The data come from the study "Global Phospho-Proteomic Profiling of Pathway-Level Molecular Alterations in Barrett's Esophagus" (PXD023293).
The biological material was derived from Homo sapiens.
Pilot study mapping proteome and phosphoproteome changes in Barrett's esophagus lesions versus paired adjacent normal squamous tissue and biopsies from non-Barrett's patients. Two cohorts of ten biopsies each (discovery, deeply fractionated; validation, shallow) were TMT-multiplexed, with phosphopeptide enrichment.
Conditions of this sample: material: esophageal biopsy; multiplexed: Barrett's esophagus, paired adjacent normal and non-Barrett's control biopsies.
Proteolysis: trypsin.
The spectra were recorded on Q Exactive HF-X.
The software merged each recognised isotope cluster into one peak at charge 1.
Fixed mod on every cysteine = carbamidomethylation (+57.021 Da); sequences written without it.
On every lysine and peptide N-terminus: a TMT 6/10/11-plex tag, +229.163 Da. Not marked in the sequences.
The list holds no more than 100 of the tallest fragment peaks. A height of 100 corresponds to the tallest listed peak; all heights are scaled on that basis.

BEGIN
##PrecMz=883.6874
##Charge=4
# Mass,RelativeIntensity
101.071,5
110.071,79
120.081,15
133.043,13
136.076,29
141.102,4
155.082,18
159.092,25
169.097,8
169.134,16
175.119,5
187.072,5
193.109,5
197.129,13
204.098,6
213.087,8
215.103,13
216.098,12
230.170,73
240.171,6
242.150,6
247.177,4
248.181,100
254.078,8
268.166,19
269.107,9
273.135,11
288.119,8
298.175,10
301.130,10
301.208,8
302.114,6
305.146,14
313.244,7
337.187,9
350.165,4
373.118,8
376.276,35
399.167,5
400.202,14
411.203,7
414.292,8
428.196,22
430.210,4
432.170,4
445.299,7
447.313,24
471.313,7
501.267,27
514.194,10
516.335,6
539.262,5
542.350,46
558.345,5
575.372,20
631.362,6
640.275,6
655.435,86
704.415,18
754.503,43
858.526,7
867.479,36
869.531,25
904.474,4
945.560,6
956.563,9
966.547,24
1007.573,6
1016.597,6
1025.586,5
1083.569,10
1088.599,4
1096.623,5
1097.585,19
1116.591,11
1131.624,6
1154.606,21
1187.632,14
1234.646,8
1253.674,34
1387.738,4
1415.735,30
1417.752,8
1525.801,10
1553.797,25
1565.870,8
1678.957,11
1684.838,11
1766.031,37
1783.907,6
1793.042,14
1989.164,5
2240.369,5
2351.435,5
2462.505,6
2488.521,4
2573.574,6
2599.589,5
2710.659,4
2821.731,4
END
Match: ALGALVDSCAPGLCPDWDSWDASKPVTNA
P(correct): 99%
Lower-ranked matches: none in contention
PTMs: only the fixed ones
Elemental formula: C149[13C]8H241N37[15N]2O49S2
Theoretical neutral mass: 3530.7216 Da
Mass error: -0.3 ppm
Intensity explained: 37%
Bond coverage: 17 of 28
Precursor neutral mass: 3530.720 Da
Cleavage: one end was not made by the enzyme
Marked peaks: 133.043 C(cam) immonium, 159.092 W immonium, 187.072 y2-NH3, 204.098 y2, 230.170 whole tag, 242.150 internal LGA, 268.166 internal PGL, 288.119 y3-NH3, 298.175 internal PVT, 301.208 b1, 305.146 y3, 373.118 internal CPD, 399.167 internal PDW, 414.292 b2, 428.196 internal PGLC, 471.313 b3, 501.267 y5, 514.194 internal PDWD, 516.335 internal ASK, 542.350 b4, 631.362 internal DASK, 640.275 internal PGLCPD, 655.435 b5, 754.503 b6, 858.526 y6, 869.531 b7, 945.560 y7, 956.563 b8, 1016.597 y8, 1088.599 a9, 1116.591 b9, 1131.624 y9, 1187.632 b10